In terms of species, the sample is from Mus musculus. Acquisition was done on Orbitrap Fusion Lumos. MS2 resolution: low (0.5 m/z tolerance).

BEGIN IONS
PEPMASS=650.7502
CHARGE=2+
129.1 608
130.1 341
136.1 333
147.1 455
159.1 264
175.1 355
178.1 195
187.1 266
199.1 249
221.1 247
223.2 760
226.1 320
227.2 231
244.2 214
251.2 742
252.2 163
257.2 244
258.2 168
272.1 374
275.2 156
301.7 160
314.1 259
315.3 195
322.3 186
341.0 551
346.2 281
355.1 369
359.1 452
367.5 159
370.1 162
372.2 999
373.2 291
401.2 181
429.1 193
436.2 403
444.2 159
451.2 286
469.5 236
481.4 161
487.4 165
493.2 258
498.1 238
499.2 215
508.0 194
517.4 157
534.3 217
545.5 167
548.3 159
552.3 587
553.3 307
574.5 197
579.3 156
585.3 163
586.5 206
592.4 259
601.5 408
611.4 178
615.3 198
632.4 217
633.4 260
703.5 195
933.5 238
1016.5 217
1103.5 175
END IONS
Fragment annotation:
mz,ion
129.1,y1-H2O
147.1,y1
159.1,a2
187.1,b2
257.2,y2-H2O
275.2,y2
372.2,y3
373.2,y3 13C
451.2,b4-H2O or y8-H3PO4^2
487.4,y4
552.3,y10-H3PO4^2
703.5,y6
1016.5,y9-H3PO4
1103.5,y10-H3PO4
Assignment: VSDS(+79.97)ESEDPQK [likely] / VSDSES(+79.97)EDPQK [unlikely]
Source protein: Protein IWS1 homolog (Iws1, Q8C1D8) | Protein positions: 247-257 | Organism: Mus musculus | Neutral mass: 1299.486 Da